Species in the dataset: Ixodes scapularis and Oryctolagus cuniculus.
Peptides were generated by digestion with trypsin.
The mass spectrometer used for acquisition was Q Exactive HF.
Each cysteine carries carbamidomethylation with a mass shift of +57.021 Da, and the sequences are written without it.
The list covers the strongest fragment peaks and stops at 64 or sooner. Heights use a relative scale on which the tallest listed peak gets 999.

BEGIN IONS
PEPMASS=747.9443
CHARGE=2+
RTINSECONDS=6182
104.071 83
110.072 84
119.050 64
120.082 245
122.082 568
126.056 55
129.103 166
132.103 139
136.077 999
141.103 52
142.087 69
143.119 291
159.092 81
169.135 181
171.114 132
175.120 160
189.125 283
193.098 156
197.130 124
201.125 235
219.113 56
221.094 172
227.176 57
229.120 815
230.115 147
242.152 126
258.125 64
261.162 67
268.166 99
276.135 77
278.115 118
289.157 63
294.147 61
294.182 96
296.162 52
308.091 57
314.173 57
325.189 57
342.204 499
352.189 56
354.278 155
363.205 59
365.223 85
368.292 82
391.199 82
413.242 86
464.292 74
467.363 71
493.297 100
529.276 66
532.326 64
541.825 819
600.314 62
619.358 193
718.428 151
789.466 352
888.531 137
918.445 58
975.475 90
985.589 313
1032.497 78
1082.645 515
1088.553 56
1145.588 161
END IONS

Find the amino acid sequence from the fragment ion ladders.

Precursor neutral mass is 1493.874 Da (m/z 747.9443, charge state 2+).

For the y series, read from the C-terminus and start from water plus a proton (19.018):
y1 175.120: +156.102 = R
y? 532.326: +357.206 = a gap that this step does not resolve
y? 619.358: +87.032 = S
y? 718.428: +99.070 = V
y? 789.466: +71.038 = A
y? 888.531: +99.065 = V
y? 985.589: +97.058 = P
y? 1082.645: +97.056 = P
Remaining mass between the last y ion and MH+: 412.24 = a gap that this step does not resolve

For the b series, read from the N-terminus and start from a proton (1.007):
b2 229.120: +228.113 = a mass that would fit D + L/I, or E + V, or M + P
b3 342.204: +113.084 = L/I
b4 413.242: +71.038 = A

So far the sequence reads [gap 228.113]LAPPVAVS[gap 357.206]R, with masses in place of the unread parts. I and L are not distinguished.

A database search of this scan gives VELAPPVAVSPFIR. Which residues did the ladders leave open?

VE accounts for the 228.113 gap (calc. 228.111).
PFI accounts for the 357.206 gap (calc. 357.205).
Calculated mass 1493.861 Da; observed 1493.874 Da.

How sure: firm
Peak annotations: y1 175.12, y4 532.33, y5 619.36, y6 718.43, y7 789.47, y8 888.53, y9 985.59, y9^2+ 493.30, y10 1082.65, y10^2+ 541.83, b2 229.12, b3 342.20, b4 413.24, a2 201.13, int. VA-CO 143.12, int. PV-CO 169.14, int. VA 171.11, int. PV 197.13, int. FI 261.16, int. PVA 268.17, int. PPV 294.18, int. ELA-H2O 296.16, int. ELA 314.17, int. APPV 365.22, int. PPVAV 464.29, imm. F 120.08